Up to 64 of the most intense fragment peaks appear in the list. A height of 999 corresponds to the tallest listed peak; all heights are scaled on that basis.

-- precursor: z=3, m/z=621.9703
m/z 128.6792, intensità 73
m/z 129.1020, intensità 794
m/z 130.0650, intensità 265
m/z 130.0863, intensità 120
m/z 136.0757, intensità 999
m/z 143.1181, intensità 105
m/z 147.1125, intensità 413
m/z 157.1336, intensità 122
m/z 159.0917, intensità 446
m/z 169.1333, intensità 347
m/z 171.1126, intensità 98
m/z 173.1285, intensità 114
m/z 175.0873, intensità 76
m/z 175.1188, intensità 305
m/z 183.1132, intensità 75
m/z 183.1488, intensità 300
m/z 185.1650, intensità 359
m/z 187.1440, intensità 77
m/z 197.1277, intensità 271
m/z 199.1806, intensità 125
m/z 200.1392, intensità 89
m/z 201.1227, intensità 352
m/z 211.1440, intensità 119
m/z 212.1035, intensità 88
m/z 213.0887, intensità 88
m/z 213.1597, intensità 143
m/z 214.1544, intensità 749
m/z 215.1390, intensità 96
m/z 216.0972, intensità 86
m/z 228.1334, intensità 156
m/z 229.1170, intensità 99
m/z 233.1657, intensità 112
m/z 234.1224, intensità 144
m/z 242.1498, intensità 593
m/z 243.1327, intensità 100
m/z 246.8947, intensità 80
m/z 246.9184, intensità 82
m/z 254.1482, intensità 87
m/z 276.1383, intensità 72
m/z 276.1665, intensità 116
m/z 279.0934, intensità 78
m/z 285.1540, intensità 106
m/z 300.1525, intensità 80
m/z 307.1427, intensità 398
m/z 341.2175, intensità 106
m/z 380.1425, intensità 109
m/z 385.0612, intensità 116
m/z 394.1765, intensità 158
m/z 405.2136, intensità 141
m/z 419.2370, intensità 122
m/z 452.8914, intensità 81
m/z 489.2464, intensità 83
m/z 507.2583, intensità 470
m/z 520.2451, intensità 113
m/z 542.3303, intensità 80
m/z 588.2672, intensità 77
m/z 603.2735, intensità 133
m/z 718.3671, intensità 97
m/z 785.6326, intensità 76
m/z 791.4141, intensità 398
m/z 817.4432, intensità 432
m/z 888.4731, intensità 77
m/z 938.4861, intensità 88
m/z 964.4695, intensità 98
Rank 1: [+57.0215]-ALYDTFSAFGNILSC[+57.0215]K - 75% or something unlisted - 25%
Precursor neutral mass: 1862.889 Da
What each peak is:
129.1020  y1-H2O
130.0863  y1-NH3
136.0757  imm(Y)
147.1125  y1
214.1544  a2
242.1498  b2
285.1540  int(GNI)
307.1427  y2
341.2175  int(NIL)
380.1425  int(YDT)
394.1765  y3
405.2136  b3
489.2464  y4-H2O
507.2583  y4
520.2451  b4
603.2735  b5-H2O
791.4141  y7
938.4861  y8

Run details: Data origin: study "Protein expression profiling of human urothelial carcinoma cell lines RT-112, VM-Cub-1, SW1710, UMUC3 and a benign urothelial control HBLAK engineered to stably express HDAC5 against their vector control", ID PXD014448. This one is from Homo sapiens. Conditions of this sample: strain: VM-CUB-1; material: cultured cells; genotype: HDAC5 overexpression (lentiviral); health: urothelial carcinoma; medium: DMEM GlutaMAX with 10% fetal calf serum. Protease used: trypsin. Tandem mass spectra were obtained on Q Exactive by means of HCD fragmentation.